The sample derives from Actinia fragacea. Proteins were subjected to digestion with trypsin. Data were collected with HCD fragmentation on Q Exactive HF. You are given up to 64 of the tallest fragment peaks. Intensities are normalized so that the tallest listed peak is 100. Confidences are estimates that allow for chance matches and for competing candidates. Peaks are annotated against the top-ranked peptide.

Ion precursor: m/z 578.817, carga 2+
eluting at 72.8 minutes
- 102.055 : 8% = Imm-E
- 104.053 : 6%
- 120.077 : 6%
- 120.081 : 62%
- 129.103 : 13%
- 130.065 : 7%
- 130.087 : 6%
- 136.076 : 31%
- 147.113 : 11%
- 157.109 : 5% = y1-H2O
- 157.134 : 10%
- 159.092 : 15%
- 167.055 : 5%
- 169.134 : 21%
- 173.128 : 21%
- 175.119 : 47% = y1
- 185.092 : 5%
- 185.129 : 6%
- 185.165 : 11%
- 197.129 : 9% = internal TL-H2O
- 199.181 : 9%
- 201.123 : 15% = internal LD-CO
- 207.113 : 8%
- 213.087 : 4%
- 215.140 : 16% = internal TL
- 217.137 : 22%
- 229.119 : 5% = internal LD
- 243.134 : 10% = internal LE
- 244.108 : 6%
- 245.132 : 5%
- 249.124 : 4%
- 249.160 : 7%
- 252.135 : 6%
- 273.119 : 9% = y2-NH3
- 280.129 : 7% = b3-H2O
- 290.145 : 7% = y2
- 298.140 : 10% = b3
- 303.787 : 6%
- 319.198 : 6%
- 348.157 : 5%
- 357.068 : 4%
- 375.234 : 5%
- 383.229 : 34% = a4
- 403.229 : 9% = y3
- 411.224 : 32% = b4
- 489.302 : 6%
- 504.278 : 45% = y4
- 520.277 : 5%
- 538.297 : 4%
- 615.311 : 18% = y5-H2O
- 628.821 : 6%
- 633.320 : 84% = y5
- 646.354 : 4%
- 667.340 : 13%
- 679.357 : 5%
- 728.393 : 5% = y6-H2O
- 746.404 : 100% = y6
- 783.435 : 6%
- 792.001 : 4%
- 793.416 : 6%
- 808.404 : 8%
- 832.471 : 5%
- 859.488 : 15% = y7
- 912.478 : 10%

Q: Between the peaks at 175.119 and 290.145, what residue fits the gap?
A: Delta = 115.026; match: aspartate (D) (residue mass 115.027).

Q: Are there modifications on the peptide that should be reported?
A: Yes, the peptide carries cyclisation to pyroglutamate on the N-terminus.

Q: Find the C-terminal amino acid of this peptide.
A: R = arginine.

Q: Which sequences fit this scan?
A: [Gln->pyro-Glu]-QSVILETLDR, 99%

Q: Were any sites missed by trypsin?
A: Zero.